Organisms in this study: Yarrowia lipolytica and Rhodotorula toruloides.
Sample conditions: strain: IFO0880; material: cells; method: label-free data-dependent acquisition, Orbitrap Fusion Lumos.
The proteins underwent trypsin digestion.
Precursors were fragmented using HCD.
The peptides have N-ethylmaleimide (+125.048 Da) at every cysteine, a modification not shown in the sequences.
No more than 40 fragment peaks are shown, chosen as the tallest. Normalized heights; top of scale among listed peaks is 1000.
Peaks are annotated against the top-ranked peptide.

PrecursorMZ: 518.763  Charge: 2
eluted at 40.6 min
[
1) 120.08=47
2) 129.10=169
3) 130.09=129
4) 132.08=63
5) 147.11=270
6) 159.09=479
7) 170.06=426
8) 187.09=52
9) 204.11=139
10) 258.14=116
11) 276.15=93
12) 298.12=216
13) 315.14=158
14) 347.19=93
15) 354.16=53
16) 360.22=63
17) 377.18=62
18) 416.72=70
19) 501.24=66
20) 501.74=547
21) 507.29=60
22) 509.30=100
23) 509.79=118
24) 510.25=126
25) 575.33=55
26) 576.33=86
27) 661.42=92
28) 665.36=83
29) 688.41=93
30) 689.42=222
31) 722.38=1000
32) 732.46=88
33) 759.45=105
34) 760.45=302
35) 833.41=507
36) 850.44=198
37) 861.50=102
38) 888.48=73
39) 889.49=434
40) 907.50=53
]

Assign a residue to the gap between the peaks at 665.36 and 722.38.
The gap amounts to 57.02; the matching residue is glycine (G) at residue mass 57.02.

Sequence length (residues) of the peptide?
Residues: 10.

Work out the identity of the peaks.
y(1)	147.11
y(4)	360.22
y(5)	507.29
y(7)	665.36
y(8)	722.38
y(9)	850.44
b(2)	315.14
y(1)-H2O	129.10
y(1)-NH3	130.09
y(9)-NH3	833.41
y(9)-H2O^2	416.72
b(2)-NH3	298.12
precursor-NH3^2	510.25
immonium F	120.08
immonium W	159.09

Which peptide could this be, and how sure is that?
* WQGSAFGGVK (very high, 99%)

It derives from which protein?
S-(hydroxymethyl)glutathione dehydrogenase (RHTO0S_08e01442g, A0A061B927, Rhodotorula toruloides), residues 319 to 328; it is shared, with other genes numbering 2.